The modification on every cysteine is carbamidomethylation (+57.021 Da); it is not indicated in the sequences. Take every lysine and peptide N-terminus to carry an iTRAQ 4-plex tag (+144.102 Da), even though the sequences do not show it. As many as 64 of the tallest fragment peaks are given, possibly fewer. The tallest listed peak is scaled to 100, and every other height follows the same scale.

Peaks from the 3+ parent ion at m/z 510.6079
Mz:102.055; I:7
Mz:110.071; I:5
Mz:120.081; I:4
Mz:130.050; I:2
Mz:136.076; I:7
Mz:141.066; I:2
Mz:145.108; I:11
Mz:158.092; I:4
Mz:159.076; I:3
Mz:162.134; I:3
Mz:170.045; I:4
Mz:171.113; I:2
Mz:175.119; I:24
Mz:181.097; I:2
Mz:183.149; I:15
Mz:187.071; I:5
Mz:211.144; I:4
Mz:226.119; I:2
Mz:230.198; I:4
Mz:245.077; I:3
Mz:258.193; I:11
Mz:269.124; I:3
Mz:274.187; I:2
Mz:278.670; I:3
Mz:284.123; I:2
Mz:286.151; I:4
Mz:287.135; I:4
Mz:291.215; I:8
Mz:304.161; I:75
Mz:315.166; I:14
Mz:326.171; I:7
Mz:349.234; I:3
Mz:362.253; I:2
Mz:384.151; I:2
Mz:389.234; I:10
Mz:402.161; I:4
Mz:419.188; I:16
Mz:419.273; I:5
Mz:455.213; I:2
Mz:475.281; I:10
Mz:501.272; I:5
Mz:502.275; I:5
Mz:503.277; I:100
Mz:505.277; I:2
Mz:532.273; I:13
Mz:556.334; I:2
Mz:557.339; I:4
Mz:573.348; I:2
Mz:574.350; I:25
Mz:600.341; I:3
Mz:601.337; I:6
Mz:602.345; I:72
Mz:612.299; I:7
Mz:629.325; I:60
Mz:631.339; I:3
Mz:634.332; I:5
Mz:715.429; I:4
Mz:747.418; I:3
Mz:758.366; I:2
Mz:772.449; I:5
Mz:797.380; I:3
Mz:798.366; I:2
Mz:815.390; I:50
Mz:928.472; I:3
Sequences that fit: {"IMNVIGEPIDER": "almost certain"}
Chemical formula: C63[13C]3H112N17[15N]O21S; Matched intensity: 86%; Cleavages seen: 11 of 11; Protein: ATP synthase F(1) complex catalytic subunit beta, mitochondrial (Atp5f1b, P56480); Species: Mus musculus; Measured neutral mass: 1528.802 Da; Order not shown by the fragments: none
Peak labels:
503.277: b(3)+
304.161: y(2)+
602.345: b(4)+
629.325: y(5)+
815.390: y(7)+
574.350: a(4)+
175.119: y(1)+
419.188: y(3)+
183.149: internal PI-CO
315.166: y(5)++
532.273: y(4)+
145.108: intact tag
258.193: b(1)+
475.281: a(3)+
389.234: b(2)+
326.171: internal PID
102.055: imm. E
612.299: y(5)-NH3+
187.071: internal GE
772.449: b(6)+
230.198: a(1)+
287.135: y(2)-NH3+
211.144: internal PI
402.161: y(3)-NH3+
286.151: y(2)-H2O+
158.092: y(1)-NH3+
715.429: b(5)+
928.472: y(8)+
245.077: internal DE
797.380: y(7)-H2O+
159.076: internal GE-CO
455.213: internal EPID
758.366: y(6)+
284.123: internal GEP
798.366: y(7)-NH3+
171.113: internal IG

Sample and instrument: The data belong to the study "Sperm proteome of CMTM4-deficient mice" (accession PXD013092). Sample organism: Mus musculus. Sample conditions: material: sperm; itraq mix: Cmtm4 knockout and wild type. The protease used was trypsin. Source instrument: Q Exactive.